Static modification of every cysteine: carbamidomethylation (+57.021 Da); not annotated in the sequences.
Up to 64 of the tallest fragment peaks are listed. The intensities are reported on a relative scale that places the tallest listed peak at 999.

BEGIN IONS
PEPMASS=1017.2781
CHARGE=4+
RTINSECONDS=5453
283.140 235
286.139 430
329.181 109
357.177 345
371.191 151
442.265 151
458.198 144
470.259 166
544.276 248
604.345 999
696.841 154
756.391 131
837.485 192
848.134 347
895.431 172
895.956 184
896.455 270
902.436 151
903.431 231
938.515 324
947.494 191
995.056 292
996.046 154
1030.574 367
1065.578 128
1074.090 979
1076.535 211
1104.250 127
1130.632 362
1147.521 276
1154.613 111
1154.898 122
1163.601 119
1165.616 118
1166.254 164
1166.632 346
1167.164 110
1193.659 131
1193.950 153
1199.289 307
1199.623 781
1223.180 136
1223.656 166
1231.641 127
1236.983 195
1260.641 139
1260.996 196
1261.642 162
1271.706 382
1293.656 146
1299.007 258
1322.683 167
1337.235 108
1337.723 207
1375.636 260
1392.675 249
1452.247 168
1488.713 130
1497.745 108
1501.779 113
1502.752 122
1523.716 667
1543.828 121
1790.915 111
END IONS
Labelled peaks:
604.345 y5
837.485 y14²⁺
938.515 y16²⁺
995.056 y17²⁺
1030.574 y18²⁺
1074.090 y19²⁺
1130.632 y20²⁺
1223.180 y22²⁺
1271.706 y23²⁺
848.134 y23³⁺
1452.247 y26²⁺
1501.779 y27²⁺
1165.616 y32³⁺
1199.289 y33³⁺
1236.983 y34³⁺
1299.007 y36³⁺
1322.683 y37³⁺
286.139 b3
357.177 b4
470.259 b5
756.391 b8
1392.675 b14
696.841 b14²⁺
1523.716 b15
903.431 b18²⁺
1065.578 y19-NH3²⁺
1375.636 b14-NH3
329.181 a4
442.265 a5
283.140 internal PNA
371.191 internal ADAL
1199.623 y33³⁺ M+1
Interpretation: VADALTNAVAHVDDMPNALSALSDLHAHKLRVDPVNFK at M+1 (prob. 0.90)
Mods: none
Calculated mass: 4064.0902 Da
Bonds covered: 19 of 37
Protein's organism: Homo sapiens

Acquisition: Source organism: Homo sapiens. Sample conditions: material: lung tissue; clinical group: lung adenocarcinoma tumor; method: nanoLC-MS/MS, Q Exactive Plus, data-dependent, label-free. Protein cleavage by trypsin. Peptides were fragmented with HCD.